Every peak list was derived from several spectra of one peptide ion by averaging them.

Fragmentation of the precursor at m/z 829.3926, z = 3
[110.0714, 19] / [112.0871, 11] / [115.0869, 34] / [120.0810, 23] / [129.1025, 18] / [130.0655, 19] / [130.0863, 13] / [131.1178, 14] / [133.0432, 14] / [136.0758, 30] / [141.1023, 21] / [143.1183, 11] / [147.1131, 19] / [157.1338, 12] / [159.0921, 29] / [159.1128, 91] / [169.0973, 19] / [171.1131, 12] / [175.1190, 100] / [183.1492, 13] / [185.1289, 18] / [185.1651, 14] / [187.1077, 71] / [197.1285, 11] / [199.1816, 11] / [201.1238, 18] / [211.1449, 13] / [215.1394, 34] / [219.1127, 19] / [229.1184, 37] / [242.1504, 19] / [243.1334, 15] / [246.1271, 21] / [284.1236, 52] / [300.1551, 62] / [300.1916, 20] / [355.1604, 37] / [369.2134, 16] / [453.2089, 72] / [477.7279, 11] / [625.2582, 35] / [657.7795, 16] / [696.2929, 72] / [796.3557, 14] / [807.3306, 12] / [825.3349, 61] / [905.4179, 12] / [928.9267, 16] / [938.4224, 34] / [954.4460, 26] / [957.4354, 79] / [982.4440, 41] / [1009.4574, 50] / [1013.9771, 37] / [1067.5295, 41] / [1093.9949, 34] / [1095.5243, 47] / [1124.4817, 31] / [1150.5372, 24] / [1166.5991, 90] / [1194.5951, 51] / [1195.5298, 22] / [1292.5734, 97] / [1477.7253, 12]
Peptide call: SVLC(cam)IGGSWLVPADALEAGDYDR with a sodium ion in place of a proton (+21.982 Da) (unlocalised) (prob. 99%)
Source protein: KHG/KDPG aldolase (eda, P0A955)
Explained peaks:
112.0871 → imm R-NH3
133.0432 → imm C(cam)
136.0758 → imm Y
143.1183 → int. IG-CO
157.1338 → int. AL-CO
159.0921 → imm W
159.1128 → a2
169.0973 → b2-H2O
171.1131 → int. IG
175.1190 → y1
185.1289 → int. AL
187.1077 → b2
197.1285 → int. VP
215.1394 → int. LE-CO
243.1334 → int. LE
300.1916 → b3
453.2089 → y3
625.2582 → y5
657.7795 → y12(2+)
696.2929 → y6
807.3306 → y7-H2O
825.3349 → y7
928.9267 → y17(2+)
938.4224 → y8
957.4354 → y18(2+)
1009.4574 → y9
1013.9771 → y19(2+)
1093.9949 → y20(2+)
1150.5372 → y21(2+)

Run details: Organism: Escherichia coli. Fragmentation technique: HCD.